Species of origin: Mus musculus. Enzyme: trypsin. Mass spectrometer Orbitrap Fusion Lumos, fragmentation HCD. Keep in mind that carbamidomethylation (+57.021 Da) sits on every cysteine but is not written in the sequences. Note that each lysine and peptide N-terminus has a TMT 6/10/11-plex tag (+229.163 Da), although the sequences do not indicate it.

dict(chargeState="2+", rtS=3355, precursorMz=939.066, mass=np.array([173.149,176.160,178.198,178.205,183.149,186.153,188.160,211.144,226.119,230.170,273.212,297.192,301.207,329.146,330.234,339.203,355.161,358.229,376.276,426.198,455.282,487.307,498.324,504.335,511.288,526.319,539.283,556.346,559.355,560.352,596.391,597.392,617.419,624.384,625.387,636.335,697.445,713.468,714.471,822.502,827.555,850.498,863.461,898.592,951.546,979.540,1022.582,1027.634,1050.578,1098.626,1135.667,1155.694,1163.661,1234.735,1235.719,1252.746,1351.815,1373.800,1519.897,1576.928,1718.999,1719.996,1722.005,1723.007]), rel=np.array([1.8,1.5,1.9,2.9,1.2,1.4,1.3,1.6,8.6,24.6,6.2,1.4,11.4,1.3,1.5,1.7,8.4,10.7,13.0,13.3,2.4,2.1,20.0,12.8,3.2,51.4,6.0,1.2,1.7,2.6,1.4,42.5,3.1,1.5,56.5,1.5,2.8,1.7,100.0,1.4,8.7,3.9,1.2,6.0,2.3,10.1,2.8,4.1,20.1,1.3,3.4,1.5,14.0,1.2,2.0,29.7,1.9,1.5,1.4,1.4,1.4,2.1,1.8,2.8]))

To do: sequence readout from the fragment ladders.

With m/z 939.066 and charge 2+, the precursor has a neutral mass of 1876.117 Da.

y ladder (C-terminus first), start = water + proton (19.018):
y1 376.276: +357.258 = K(+229.16)
y2 504.335: +128.059 = Q
y3 617.419: +113.084 = L/I
y4 714.471: +97.052 = P
y5 827.555: +113.084 = L/I
y6 898.592: +71.037 = A
y7 1027.634: +129.042 = E
y8 1155.694: +128.060 = Q
y9 1252.746: +97.052 = P
y10 1351.815: +99.069 = V
y12 1519.897: +168.082 = a mass that would fit A + P
y13 1576.928: +57.031 = G
Whole peptide (MH+) minus the last y ion: 300.20 = A with the terminal +229.16

b ladder from the N-terminus, baseline proton = 1.007:
b1 301.207: +300.200 = A with the terminal +229.16
b2 358.229: +57.022 = G
b3 455.282: +97.053 = P
b4 526.319: +71.037 = A
b5 625.387: +99.068 = V
b7 850.498: +225.111 = a mass that would fit P + Q
b8 979.540: +129.042 = E
b9 1050.578: +71.038 = A
b10 1163.661: +113.083 = L/I
b12 1373.800: +210.139 = a mass that would fit L/I + P
Final b -> MH+ less water: 485.31 = a mass that would fit K(+229.16) + Q

AGPAVPQEAIPLQK is the matched peptide, and its calculated mass is 1876.119 Da. Telling L from I takes more than these masses.

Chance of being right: 99%
Fragment matches:
y1	376.276
y2	504.335
y3	617.419
y4	714.471
y5	827.555
y6	898.592
y7	1027.634
y8	1155.694
y9	1252.746
y10	1351.815
y12	1519.897
y13	1576.928
b1	301.207
b2	358.229
b3	455.282
b4	526.319
b5	625.387
b7	850.498
b8	979.540
b9	1050.578
b10	1163.661
b12	1373.800
y2-NH3	487.307
y4-NH3	697.445
y9-H2O	1234.735
y9-NH3	1235.719
a1	273.212
a2	330.234
a4	498.324
a5	597.392
a7	822.502
a8	951.546
a9	1022.582
a10	1135.667
IP-CO internal	183.149
IP internal	211.144
PQ internal	226.119
QEA internal	329.146
PLQ internal	339.203
PQE internal	355.161
PQEA internal	426.198
PQEAI internal	539.283
PQEAIP internal	636.335
cleaved tag	230.170